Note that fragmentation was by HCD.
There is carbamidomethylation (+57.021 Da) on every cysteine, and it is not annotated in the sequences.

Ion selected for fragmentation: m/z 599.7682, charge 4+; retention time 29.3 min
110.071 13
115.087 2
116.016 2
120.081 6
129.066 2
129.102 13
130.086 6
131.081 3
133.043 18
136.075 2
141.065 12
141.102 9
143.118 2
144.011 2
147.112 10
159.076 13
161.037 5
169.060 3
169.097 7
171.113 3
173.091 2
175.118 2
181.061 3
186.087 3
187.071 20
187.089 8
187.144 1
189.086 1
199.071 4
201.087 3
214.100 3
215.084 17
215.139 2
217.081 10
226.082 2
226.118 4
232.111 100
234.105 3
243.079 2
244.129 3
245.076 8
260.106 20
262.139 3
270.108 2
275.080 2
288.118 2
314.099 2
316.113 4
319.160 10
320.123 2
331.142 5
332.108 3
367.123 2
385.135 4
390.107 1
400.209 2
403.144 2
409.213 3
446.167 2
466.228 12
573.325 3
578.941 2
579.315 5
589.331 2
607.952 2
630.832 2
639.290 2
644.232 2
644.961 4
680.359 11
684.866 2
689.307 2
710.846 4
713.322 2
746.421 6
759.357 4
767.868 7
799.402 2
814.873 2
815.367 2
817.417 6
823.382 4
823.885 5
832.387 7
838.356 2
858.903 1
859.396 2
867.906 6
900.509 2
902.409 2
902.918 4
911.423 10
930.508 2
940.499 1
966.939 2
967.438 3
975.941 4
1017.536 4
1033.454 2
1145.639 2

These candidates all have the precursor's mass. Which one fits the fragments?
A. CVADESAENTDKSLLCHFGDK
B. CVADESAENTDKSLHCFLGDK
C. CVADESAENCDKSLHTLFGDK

Chosen: C (CVADESAENCDKSLHTLFGDK). Match counts for b and y ions: 17 for A, 17 for B and 24 for C.

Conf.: 99%
Marked peaks:
- 147.11: y1 +K
- 262.14: y2 +D
- 319.16: y3 +G
- 466.23: y4 +F
- 579.32: y5 +L
- 680.36: y6 +T
- 817.42: y7 +H
- 409.21: y7++
- 930.51: y8 +L
- 1017.54: y9 +S
- 630.83: y11++ +DK
- 710.85: y12++ +C
- 767.87: y13++ +N
- 832.39: y14++ +E
- 867.91: y15++ +A
- 578.94: y15+++
- 911.42: y16++ +S
- 607.95: y16+++
- 975.94: y17++ +E
- 1033.45: y18++ +D
- 689.31: y18+++
- 260.11: b2 +CV
- 331.14: b3 +A
- 446.17: b4 +D
- 129.10: y1-H2O
- 130.09: y1-NH3
- 244.13: y2-H2O
- 799.40: y7-H2O
- 400.21: y7-H2O++
- 759.36: y13-NH3++
- 823.38: y14-H2O++
- 858.90: y15-H2O++
- 859.40: y15-NH3++
- 902.92: y16-NH3++
- 966.94: y17-H2O++
- 967.44: y17-NH3++
- 644.23: b6-H2O
- 133.04: a1
- 232.11: a2
- 131.08: SA-CO internal
- 141.07: SA-H2O internal
- 143.12: VA-CO internal
- 159.08: SA internal
- 171.11: VA internal
- 173.09: AE-CO internal
- 187.07: AD internal
- 187.14: TL-CO internal
- 189.09: ES-CO internal
- 199.07: ES-H2O internal
- 201.09: AE internal
- 215.14: TL internal
- 217.08: ES internal
- 245.08: DE internal
- 270.11: ESA-H2O internal
- 275.08: NC internal
- 288.12: ESA internal
- 314.10: DES-H2O internal
- 316.11: ADE internal
- 320.12: FGD internal
- 332.11: DES internal
- 390.11: NCD internal
- 403.14: ADES internal
- 110.07: imm H
- 120.08: imm F
- 823.89: y14-H2O++ isotope